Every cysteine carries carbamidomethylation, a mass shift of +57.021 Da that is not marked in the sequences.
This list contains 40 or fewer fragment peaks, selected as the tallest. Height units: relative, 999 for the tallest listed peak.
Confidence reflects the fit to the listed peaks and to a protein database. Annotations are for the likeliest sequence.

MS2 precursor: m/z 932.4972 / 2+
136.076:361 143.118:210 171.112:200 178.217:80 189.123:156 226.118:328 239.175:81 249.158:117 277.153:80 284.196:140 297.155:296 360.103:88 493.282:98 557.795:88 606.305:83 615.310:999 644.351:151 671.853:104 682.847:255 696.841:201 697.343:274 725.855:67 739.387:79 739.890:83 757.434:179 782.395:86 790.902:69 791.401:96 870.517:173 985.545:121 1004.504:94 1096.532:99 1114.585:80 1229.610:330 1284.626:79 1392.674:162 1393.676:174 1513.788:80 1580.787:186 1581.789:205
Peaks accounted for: 189.12 -> y2; 1580.79 -> y14; 790.90 -> y14++; 171.11 -> b2; 284.20 -> b3; 782.40 -> y14-NH3++; 143.12 -> a2; 297.16 -> internal PQA; 360.10 -> internal DED; 644.35 -> internal PQAPLH; 136.08 -> immonium Y; 791.40 -> y14++ iso1; 1581.79 -> y14 iso1
Peptide matches:
- GIIPQAPLHLLDEDYLG [probable]
PTMs: none | Theoretical neutral mass: 1862.9778 Da | Precursor mass error: +1.1 ppm | Intensity explained: 33% | Cleavages seen: 3 of 16 | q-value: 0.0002

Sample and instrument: The sample: run type: standard; material: synthetic tryptic peptide pool. Fragmentation: HCD; instrument: Orbitrap Fusion ETD. Source: synthetic peptides.